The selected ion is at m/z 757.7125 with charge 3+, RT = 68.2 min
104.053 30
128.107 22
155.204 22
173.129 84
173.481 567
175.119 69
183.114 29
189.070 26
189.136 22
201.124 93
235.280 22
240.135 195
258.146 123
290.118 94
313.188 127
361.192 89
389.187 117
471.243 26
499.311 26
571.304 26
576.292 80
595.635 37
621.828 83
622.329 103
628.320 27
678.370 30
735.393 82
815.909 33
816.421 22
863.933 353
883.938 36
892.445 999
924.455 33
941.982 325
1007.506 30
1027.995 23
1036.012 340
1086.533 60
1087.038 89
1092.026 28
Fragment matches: 175.119 [y1 +R], 499.311 [y4 +PAR], 471.243 [y8^2], 571.304 [y10^2 +SL], 621.828 [y11^2 +T], 678.370 [y12^2 +I], 735.393 [y13^2 +N], 863.933 [y15^2 +PC[Carbamidomethyl]], 892.445 [y16^2 +G], 941.982 [y17^2 +V], 1007.506 [y18^2 +M], 1036.012 [y19^2 +G], 1086.533 [y20^2 +T], 201.124 [b2 +VT], 258.146 [b3 +G], 389.187 [b4 +M], 924.455 [y8-17], 883.938 [y16-17^2], 183.114 [b2-18], 240.135 [b3-18], 173.129 [a2], 361.192 [a4], 189.070 [GM internal], 290.118 [TGM internal], 104.053 [imm(M)], 622.329 [y11^2 M+1], 1087.038 [y20^2 M+1]
Best hit: VTGMVGPC[Carbamidomethyl]NITSLPSEEPARR
Match confidence: almost certain
Modifications: carbamidomethylation on C8
Cleavages seen: 13 of 20
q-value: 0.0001
Protein match: NeuB family protein (DVU_0349, Q72F65)
Protein positions: 271-291
Species: Nitratidesulfovibrio vulgaris

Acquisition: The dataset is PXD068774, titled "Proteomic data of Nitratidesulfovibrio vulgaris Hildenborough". Source organism: Nitratidesulfovibrio vulgaris str. Hildenborough. Experimental condition: strain: Hildenborough DSM 644; material: whole cell pellet; treatment: no sulfamethoxazole; dose: 0 µM; medium: hydrogen, acetate, sulfate; time: day 31, late stationary phase; extract: tryptic digest of crude extract. The proteins were cleaved with trypsin. Fragmentation: HCD; instrument: Orbitrap Fusion.